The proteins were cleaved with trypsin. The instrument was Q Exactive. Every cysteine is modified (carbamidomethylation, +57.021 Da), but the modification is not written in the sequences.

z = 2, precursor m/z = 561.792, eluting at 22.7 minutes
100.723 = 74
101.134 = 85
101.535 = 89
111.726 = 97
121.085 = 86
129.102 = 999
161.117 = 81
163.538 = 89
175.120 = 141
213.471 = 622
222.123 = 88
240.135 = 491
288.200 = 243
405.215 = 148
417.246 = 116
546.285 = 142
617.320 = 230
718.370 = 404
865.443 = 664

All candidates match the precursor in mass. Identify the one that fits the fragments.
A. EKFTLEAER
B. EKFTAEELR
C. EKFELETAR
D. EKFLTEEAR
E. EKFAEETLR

Chosen: B (EKFTAEELR). The b and y ion matches total 5 for A, 8 for B, 4 for C, 4 for D and 5 for E.

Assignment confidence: very high
Peak annotations:
175.12,y1
240.14,b2-H2O
288.20,y2
405.22,b3
417.25,y3
546.29,y4
617.32,y5
718.37,y6
865.44,y7